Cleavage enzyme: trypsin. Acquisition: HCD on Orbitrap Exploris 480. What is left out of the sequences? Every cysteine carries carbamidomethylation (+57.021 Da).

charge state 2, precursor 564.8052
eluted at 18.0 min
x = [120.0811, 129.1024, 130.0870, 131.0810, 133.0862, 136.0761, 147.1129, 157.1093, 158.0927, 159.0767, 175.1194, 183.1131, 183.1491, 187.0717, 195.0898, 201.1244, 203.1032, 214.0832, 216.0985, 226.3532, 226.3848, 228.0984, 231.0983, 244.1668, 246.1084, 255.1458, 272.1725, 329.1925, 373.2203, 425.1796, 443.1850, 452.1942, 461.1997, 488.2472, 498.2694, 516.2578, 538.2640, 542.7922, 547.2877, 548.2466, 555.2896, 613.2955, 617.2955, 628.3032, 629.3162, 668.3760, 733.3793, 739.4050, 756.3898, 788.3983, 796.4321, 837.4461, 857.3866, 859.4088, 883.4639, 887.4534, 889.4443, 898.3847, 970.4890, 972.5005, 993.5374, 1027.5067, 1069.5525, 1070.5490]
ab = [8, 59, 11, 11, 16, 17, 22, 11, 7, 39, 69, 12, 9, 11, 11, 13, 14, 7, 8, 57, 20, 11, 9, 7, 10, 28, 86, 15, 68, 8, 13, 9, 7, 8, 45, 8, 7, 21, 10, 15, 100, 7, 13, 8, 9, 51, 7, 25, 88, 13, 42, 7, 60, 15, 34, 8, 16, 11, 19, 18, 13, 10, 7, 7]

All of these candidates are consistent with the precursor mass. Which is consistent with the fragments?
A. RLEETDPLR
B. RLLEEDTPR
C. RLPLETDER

Option B: RLLEEDTPR. Match counts for b and y ions: 4 for A, 7 for B and 3 for C.

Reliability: firm, 99%
Fragment matches: 157.11 -> y1-H2O+, 158.09 -> y1-NH3+, 175.12 -> y1+, 255.15 -> y2-NH3+, 272.17 -> y2+, 373.22 -> y3+, 488.25 -> y4+, 617.30 -> y5+, 756.39 -> b6+, 972.50 -> y8+